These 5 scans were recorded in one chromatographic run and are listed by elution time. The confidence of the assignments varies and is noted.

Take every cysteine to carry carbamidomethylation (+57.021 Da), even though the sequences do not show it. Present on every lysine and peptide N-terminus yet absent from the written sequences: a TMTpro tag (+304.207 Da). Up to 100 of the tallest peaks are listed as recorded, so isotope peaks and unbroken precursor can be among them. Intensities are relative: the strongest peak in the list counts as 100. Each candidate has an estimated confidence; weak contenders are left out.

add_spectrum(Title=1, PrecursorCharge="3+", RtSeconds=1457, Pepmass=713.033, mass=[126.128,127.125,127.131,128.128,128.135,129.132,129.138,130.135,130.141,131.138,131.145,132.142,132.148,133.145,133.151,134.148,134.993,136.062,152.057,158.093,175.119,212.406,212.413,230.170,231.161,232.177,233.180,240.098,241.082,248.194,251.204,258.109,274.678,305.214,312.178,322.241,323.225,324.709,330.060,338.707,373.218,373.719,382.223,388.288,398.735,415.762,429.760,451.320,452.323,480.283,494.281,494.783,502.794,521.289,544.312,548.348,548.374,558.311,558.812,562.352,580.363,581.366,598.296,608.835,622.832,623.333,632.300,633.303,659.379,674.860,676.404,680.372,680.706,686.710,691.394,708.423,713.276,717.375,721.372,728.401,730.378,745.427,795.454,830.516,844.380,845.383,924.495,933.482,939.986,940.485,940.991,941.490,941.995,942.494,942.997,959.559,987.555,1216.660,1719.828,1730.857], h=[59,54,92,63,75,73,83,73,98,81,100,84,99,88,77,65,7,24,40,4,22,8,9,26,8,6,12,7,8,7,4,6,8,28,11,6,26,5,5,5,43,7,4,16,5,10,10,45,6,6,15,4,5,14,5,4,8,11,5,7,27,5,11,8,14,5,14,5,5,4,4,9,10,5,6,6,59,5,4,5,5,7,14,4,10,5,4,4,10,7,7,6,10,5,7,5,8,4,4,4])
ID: no confident match
Observed mass: 2136.077 Da

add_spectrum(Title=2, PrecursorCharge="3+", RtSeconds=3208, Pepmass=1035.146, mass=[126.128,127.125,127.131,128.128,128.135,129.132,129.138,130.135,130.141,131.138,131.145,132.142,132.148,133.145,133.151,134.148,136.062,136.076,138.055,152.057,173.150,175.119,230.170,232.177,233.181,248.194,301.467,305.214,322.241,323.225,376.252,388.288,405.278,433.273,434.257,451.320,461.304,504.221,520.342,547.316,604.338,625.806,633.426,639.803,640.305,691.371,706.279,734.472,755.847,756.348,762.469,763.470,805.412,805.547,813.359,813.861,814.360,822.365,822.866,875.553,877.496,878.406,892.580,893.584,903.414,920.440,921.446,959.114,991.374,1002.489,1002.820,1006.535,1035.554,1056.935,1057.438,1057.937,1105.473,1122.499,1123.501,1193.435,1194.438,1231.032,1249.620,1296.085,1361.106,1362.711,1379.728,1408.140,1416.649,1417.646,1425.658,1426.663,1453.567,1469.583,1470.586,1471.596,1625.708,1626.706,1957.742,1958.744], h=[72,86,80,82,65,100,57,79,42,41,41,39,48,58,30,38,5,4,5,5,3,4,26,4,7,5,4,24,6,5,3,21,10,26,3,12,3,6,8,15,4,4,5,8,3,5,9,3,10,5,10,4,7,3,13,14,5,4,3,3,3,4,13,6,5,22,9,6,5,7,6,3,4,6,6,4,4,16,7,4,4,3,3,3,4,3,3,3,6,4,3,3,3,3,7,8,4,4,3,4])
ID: QNGSNDSDRY[+79.9663]S[+79.9663]DNDEGKK via the M+2 peak
Reliability: 98%
Formula: C102[13C]21H198N30[15N]6O52P2 | Calculated mass: 3100.3958 Da | Source protein: Lamina-associated polypeptide 2, isoforms alpha/zeta (Tmpo, Q61033) | Protein positions: 173-190 | Observed mass: 3102.416 Da (M+2 peak)
Assignments: 126.128 reporter ion; 127.125 reporter ion; 127.131 reporter ion; 128.128 reporter ion; 128.135 reporter ion; 129.132 reporter ion; 129.138 reporter ion; 130.135 reporter ion; 130.141 reporter ion; 131.138 reporter ion; 131.145 reporter ion; 132.142 reporter ion; 132.148 reporter ion; 133.145 reporter ion; 133.151 reporter ion; 134.148 reporter ion; 136.076 immonium Y; 305.214 cleaved tag; 405.278 a1; 433.273 b1; 451.320 y1; 547.316 b2; 604.338 b3; 639.803 b9^2; 640.305 b9^2 iso1; 691.371 b4; 805.412 b5; 903.414 b6-17; 920.440 b6; 921.446 b6 iso1; 1105.473 b8-17; 1122.499 b8; 1123.501 b8 iso1

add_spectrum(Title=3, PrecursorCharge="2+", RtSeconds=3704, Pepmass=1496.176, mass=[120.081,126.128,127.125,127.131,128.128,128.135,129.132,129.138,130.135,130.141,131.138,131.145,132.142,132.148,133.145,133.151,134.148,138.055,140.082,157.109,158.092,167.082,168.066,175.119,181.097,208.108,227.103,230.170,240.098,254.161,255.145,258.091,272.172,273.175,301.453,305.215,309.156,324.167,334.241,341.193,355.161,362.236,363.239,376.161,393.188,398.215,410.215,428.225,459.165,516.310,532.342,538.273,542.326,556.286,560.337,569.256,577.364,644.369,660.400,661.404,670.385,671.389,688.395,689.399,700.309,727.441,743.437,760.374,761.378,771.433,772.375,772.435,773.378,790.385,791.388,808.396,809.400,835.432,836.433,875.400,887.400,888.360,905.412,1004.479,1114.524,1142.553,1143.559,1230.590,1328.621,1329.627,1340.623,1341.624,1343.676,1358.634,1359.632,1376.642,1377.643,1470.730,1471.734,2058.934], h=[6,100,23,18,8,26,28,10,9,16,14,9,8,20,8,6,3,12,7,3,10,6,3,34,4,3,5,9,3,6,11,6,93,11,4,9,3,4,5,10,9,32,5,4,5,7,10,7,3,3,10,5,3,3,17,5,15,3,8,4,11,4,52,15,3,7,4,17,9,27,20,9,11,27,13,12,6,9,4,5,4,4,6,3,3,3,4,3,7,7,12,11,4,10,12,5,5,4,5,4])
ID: GPTQM[+15.9949]PCNSLQPEQVDSFQSS[+79.9663]PR via the M+1 peak
Reliability: 95%
Formula: C115[13C]7H194N33[15N]2O46PS2 | Calculated mass: 2989.3272 Da | Source protein: Proliferation marker protein Ki-67 (Mki67, E9PVX6) | Protein positions: 2760-2782 | Observed mass: 2990.337 Da (M+1 peak)
Assignments: 120.081 immonium F; 126.128 reporter ion; 127.125 reporter ion; 127.131 reporter ion; 128.128 reporter ion; 128.135 reporter ion; 129.132 reporter ion; 129.138 reporter ion; 130.135 reporter ion; 130.141 reporter ion; 131.138 reporter ion; 131.145 reporter ion; 132.142 reporter ion; 132.148 reporter ion; 133.145 reporter ion; 133.151 reporter ion; 134.148 reporter ion; 157.109 y1-18; 158.092 y1-17; 175.119 y1; 227.103 int PE; 254.161 y2-18; 255.145 y2-17; 258.091 int PC; 272.172 y2; 273.175 y2 iso1; 305.215 cleaved tag; 334.241 a1; 341.193 y3-98; 355.161 int QPE; 362.236 b1; 363.239 b1 iso1; 428.225 y4-98; 459.165 int PCNS; 532.342 a3; 542.326 b3-18; 556.286 y5-98; 560.337 b3; 569.256 int PEQVD; 660.400 a4; 661.404 a4 iso1; 670.385 b4-18; 671.389 b4-18 iso1; 688.395 b4; 689.399 b4 iso1; 700.309 int PCNSLQ; 771.433 b5-64; 772.435 b5-64 iso1; 790.385 y7-98; 791.388 y7-98 iso1; 835.432 b5; 836.433 b5 iso1; 888.360 y7; 905.412 y8-98; 1004.479 y9-98; 1142.553 b8-64; 1143.559 b8-64 iso1; 1358.634 y12-98; 1359.632 y12-98 iso1; 1470.730 b11-64; 1471.734 b11-64 iso1

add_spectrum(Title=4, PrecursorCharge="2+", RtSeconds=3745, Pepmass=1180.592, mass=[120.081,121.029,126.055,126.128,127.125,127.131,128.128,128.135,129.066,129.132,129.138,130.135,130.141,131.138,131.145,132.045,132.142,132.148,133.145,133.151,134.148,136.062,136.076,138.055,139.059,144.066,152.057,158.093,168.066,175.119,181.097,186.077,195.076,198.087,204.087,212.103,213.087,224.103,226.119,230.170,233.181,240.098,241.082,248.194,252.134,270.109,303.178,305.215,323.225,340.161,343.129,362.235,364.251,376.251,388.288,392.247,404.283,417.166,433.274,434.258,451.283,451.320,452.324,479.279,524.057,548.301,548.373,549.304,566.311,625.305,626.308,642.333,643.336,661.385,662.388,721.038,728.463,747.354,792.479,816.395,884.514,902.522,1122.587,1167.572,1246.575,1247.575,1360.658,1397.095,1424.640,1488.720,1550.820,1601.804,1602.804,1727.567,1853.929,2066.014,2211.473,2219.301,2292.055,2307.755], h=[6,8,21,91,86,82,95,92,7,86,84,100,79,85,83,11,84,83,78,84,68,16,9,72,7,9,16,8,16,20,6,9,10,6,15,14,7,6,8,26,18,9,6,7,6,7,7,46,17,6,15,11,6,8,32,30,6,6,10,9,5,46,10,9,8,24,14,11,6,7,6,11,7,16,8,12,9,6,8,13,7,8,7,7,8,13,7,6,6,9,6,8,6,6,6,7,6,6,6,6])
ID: SSSLIQLT[+79.9663]SQNSSPNQQR via the M+1 peak
Reliability: 50%
Next best: SSSLIQLTS[+79.9663]QNSSPNQQR via the M+1 peak, 25%; SSS[+79.9663]LIQLTSQNSSPNQQR via the M+1 peak, 5%; SSSLIQLTSQNSS[+79.9663]PNQQR via the M+1 peak, 5%
Source protein: Cleavage and polyadenylation specificity factor subunit 4 (Cpsf4, E0CXT7) | Protein positions: 200-217 | Observed mass: 2359.169 Da (M+1 peak)
Assignments for the first candidate: 126.128 reporter ion; 127.125 reporter ion; 127.131 reporter ion; 128.128 reporter ion; 128.135 reporter ion; 129.132 reporter ion; 129.138 reporter ion; 130.135 reporter ion; 130.141 reporter ion; 131.138 reporter ion; 131.145 reporter ion; 132.142 reporter ion; 132.148 reporter ion; 133.145 reporter ion; 133.151 reporter ion; 134.148 reporter ion; 158.093 y1-17; 175.119 y1; 303.178 y2; 305.215 cleaved tag; 364.251 a1; 392.247 b1; 451.283 a2; 479.279 b2; 548.301 b3-18; 549.304 b3-18 iso1; 566.311 b3; 625.305 y5-17; 626.308 y5-17 iso1; 642.333 y5; 643.336 y5 iso1; 661.385 b4-18; 662.388 b4-18 iso1; 792.479 b5; 816.395 y7; 902.522 b6-18

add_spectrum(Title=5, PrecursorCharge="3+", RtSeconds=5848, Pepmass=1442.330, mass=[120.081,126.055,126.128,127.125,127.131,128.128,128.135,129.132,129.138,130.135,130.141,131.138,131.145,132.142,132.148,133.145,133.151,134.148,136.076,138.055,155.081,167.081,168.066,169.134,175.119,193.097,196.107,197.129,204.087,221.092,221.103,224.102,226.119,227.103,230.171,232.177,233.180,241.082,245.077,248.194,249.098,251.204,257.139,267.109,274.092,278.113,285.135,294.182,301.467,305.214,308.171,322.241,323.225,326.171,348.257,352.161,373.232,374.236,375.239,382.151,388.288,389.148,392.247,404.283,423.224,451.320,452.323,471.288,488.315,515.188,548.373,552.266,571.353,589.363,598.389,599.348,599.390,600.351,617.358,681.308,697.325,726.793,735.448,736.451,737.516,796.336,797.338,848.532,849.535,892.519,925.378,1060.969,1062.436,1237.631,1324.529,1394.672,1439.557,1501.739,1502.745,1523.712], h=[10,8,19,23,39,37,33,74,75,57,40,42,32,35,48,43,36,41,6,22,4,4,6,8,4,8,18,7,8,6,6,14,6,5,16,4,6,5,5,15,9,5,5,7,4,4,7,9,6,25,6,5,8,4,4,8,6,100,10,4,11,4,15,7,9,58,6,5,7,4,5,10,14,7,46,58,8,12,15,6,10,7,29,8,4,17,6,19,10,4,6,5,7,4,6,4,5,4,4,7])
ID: S[+79.9663]PQPPVEEEDEHFDDTVVCLDTYNCDLHFK via the M+1 peak
Reliability: 90%
Formula: C173[13C]14H278N41[15N]4O66PS2 | Calculated mass: 4322.9311 Da | Source protein: Heterogeneous nuclear ribonucleoprotein U (Hnrnpu, Q8VEK3) | Protein positions: 247-276 | Observed mass: 4323.968 Da (M+1 peak)
Assignments: 120.081 immonium F; 126.128 reporter ion; 127.125 reporter ion; 127.131 reporter ion; 128.128 reporter ion; 128.135 reporter ion; 129.132 reporter ion; 129.138 reporter ion; 130.135 reporter ion; 130.141 reporter ion; 131.138 reporter ion; 131.145 reporter ion; 132.142 reporter ion; 132.148 reporter ion; 133.145 reporter ion; 133.151 reporter ion; 134.148 reporter ion; 136.076 immonium Y; 294.182 int PPV; 305.214 cleaved tag; 326.171 int PVE; 389.148 int CLD; 423.224 int PPVE; 451.320 y1; 452.323 y1 iso1; 471.288 b2-98; 515.188 int HFDD; 552.266 int PPVEE; 598.389 y2; 599.348 b3-98; 599.390 y2 iso1; 600.351 b3-98 iso1; 681.308 int PPVEEE; 697.325 b3; 735.448 y3; 736.451 y3 iso1; 848.532 y4; 849.535 y4 iso1; 892.519 b6-98; 1237.631 y7; 1394.672 b10-98; 1501.739 y9; 1502.745 y9 iso1; 1523.712 b11-98

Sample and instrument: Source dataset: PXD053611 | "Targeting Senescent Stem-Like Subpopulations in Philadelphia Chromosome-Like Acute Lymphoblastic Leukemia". The material is from Mus musculus. Experimental condition: run type: fraction series; material: leukemia cells from xenograft; health: CRLF2-rearranged Ph-like B-cell acute lymphoblastic leukemia; treatment: ruxolitinib in vivo; extract: TiO2 phosphopeptide enrichment; mixed channels: ruxolitinib 0, 3, 7, 28, 56 days in two xenograft models; fraction: 10. Protease for the digest: trypsin. Data were collected with HCD fragmentation on Q Exactive HF.